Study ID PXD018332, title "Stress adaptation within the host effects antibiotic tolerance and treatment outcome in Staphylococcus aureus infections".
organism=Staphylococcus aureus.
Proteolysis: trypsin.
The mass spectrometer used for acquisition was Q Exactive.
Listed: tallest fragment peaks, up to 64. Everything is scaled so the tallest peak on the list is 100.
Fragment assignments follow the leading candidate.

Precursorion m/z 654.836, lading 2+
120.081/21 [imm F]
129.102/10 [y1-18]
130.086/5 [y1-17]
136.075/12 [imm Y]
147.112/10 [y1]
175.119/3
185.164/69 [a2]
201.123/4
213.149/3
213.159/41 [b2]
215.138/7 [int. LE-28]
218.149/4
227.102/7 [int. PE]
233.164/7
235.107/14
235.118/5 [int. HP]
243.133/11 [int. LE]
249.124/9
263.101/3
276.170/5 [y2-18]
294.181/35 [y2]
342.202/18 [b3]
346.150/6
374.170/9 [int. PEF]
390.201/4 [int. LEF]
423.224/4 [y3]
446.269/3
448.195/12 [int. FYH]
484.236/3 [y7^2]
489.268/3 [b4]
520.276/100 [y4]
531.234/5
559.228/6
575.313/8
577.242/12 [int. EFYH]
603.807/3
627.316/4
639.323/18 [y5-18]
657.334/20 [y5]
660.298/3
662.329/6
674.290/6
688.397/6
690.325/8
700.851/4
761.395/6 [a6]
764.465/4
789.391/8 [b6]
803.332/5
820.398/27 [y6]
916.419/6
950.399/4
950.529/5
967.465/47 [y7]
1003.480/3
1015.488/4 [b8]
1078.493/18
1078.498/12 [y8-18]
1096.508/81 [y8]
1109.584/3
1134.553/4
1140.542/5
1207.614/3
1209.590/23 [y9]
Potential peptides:
1) VLEFYHPEFK (prob. 99%)
Mods: none; Elemental formula: C65H89N13O16; Explained intensity: 79%; Cleavages seen: 9 of 9; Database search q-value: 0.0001; Protein match: UPF0473 protein SAV1615 (SAV1615, Q99TN4); Observed mass: 1307.657 Da; Order not shown by the fragments: none